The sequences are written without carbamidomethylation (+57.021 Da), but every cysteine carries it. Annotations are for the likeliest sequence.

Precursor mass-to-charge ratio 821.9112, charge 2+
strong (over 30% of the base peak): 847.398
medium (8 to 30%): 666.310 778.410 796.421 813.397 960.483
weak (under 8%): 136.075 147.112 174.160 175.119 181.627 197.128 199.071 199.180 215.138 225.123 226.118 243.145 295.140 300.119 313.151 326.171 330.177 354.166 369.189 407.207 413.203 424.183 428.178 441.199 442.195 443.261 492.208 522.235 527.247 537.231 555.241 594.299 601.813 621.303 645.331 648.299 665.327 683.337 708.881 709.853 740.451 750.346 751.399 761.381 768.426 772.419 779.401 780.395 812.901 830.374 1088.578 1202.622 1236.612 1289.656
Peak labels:
- y1, 175.119
- a2, 197.128
- b2, 225.123
- int. NK, 243.145
- a3, 326.171
- int. SNK, 330.177
- b3, 354.166
- y3, 407.207
- a4, 413.203
- b4, 441.199
- int. SNKI, 443.261
- y4, 522.235
- a5, 527.247
- b5-H2O, 537.231
- b5, 555.241
- y10++, 601.813
- y5, 621.303
- y11++, 645.331
- b6-H2O, 665.327
- b6-NH3, 666.310
- b6, 683.337
- y12++, 709.853
- y6, 750.346
- a7, 768.426
- b7-H2O, 778.410
- b7-NH3, 779.401
- b7, 796.421
- parent-H2O++, 812.901
- parent-NH3++, 813.397
- y7-NH3, 830.374
- y7, 847.398
- y8, 960.483
- y9, 1088.578
- y10, 1202.622
- b11, 1236.612
- y11, 1289.656
Peptide matches:
1. [Gln->pyro-Glu]-QLESNKIPEVDMTR | near certain
PTMs: cyclisation to pyroglutamate on the N-terminus | Theoretical neutral mass: 1641.8032 Da | Share of listed intensity explained: 85% | Bonds covered: 11 of 13 | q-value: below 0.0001 | Neutral mass: 1641.808 Da | Residues whose order the peaks leave open: Q1-L2, M12-T13

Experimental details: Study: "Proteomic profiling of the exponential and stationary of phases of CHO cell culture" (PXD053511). Derived from Cricetulus griseus. Experimental condition: strain: CHO-K1GS (non-antibody producing); material: cell pellet; medium: CD FortiCHO with 4 mM L-glutamine; treatment: cycloheximide before harvest; dose: 100 µg/ml for 5 min; time: 96 h (exponential phase). Cleaved with trypsin. Acquired on Orbitrap Eclipse with HCD.